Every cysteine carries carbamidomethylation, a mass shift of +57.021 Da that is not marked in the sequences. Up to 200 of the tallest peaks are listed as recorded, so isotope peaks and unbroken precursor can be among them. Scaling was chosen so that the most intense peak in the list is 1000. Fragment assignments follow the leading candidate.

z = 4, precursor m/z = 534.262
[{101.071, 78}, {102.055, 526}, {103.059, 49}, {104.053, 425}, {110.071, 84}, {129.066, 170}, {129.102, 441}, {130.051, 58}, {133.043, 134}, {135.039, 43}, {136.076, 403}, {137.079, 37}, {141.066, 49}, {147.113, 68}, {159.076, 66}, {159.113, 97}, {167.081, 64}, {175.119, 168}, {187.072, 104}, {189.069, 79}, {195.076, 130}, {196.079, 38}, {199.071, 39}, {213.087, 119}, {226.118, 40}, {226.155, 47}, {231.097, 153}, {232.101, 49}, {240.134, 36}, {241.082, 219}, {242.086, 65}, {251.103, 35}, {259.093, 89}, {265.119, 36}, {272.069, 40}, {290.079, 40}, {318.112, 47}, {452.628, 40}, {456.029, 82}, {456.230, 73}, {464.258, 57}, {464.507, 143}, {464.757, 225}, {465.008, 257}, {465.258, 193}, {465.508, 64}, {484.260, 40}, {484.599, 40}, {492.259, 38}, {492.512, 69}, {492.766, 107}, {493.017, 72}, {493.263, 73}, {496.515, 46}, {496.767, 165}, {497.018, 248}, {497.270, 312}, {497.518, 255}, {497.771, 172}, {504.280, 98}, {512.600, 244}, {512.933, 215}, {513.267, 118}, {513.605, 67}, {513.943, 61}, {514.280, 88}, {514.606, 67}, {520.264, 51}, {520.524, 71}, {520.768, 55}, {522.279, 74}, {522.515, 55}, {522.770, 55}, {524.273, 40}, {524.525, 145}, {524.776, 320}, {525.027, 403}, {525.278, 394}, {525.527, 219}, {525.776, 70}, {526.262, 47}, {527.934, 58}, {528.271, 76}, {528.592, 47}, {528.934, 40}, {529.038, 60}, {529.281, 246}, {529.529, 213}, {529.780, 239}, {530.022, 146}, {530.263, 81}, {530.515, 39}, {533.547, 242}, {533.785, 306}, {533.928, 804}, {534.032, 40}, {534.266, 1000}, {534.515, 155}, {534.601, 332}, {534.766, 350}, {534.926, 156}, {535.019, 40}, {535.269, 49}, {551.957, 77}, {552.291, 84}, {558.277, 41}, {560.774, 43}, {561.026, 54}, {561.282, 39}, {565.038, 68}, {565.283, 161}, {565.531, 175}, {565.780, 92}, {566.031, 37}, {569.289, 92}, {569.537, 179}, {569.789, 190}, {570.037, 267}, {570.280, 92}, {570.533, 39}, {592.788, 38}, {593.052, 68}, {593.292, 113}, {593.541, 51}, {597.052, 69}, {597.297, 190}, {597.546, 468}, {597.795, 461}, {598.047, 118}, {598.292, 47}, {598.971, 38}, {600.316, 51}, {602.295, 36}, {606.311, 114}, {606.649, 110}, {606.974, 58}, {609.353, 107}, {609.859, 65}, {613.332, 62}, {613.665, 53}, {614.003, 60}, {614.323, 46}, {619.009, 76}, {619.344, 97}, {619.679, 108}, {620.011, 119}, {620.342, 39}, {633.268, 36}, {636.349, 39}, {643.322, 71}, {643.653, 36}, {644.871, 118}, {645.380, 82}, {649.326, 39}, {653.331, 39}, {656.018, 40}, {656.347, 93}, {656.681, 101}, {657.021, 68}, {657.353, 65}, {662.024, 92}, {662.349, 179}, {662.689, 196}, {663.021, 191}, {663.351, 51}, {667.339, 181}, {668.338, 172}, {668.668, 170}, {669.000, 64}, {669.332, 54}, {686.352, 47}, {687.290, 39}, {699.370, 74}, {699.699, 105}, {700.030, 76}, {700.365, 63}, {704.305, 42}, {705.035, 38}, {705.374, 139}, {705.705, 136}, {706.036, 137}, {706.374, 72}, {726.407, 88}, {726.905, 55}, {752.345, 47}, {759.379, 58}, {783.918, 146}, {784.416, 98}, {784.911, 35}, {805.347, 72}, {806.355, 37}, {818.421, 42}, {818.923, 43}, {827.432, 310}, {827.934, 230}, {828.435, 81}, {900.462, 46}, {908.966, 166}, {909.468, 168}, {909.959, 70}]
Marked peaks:
mz,ion
147.11,y1 +K
609.35,y10^2+
644.87,y11^2+ +A
726.41,y12^2+ +Y
783.92,y13^2+ +D
827.43,y14^2+ +S
551.96,y14^3+
908.97,y15^2+ +Y
606.31,y15^3+
649.33,y16^3+ +E
189.07,b2 +MG
318.11,b3 +E
129.10,y1-18
818.42,y14-18^2+
101.07,immonium Q
102.06,immonium E
104.05,immonium M
136.08,immonium Y
103.06,immonium E M+1
137.08,immonium Y M+1
552.29,y14^3+ M+1
606.65,y15^3+ M+1
609.86,y10^2+ M+1
726.91,y12^2+ M+1
784.42,y13^2+ M+1
784.91,y13^2+ M+2
818.92,y14-18^2+ M+1
827.93,y14^2+ M+1
828.44,y14^2+ M+2
909.47,y15^2+ M+1
Proposed peptides: {"MGEYSDYATQKARETKQK": 0.90}
Formula: C90H144N26O32S | Theoretical neutral mass: 2133.0161 Da | Bonds covered: 8 of 17 | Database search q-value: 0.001 | Order taken from the database: M1-G2, T9-Q17

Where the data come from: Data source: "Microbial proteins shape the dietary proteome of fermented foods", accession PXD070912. The sample: material: tempeh; extract: SDS lysate, S-Trap tryptic peptides. Digestion: trypsin. MS/MS on Orbitrap Exploris 480, fragmentation by HCD.